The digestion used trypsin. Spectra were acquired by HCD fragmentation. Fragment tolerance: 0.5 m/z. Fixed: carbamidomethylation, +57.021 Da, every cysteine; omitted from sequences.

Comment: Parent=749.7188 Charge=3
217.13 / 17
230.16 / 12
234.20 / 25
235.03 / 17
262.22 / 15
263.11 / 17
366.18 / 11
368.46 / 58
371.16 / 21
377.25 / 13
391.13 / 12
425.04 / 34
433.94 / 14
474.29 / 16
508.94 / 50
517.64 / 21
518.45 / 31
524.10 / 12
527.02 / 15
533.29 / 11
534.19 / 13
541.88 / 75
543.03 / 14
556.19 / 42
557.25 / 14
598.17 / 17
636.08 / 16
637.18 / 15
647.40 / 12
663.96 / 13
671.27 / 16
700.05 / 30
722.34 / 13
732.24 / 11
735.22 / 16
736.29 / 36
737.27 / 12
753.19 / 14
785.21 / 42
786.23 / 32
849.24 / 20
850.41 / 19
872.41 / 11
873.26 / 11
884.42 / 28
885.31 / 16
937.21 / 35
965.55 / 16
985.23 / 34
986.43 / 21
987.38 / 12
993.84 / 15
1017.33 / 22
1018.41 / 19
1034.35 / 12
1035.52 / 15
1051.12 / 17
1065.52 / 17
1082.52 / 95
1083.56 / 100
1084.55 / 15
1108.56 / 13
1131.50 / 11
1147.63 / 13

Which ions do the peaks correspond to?
y4 at 556.19 | y5 at 671.27 | y6 at 785.21 | y7 at 884.42 | y8 at 985.23 | y9 at 1082.52 | y9^2 at 541.88 | b2 at 230.16 | b7 at 753.19 | b7^2 at 377.25 | b8^2 at 433.94 | b9 at 965.55 | b10^2 at 527.02 | b14^2 at 732.24 | b4-NH3 at 371.16 | b7-H2O at 735.22 | b7-NH3 at 736.29 | b8-NH3 at 849.24 | b6-H2O or y10^2 at 598.17 | y4 iso1 at 557.25 | b7-NH3 iso1 at 737.27 | y7 iso1 at 885.31 | y8 iso1 at 986.43

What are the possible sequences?
QTSAIDHIVSLPTVNDSFFR
Probability: 0.99

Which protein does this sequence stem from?
Toxin YxiD (yxiD, P42296), residues 126 to 145.

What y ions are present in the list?
y4, y5, y6, y7, y8 and y9.

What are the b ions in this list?
b2, b7, b8, b9, b10 and b14.

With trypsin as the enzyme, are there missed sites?
It has none.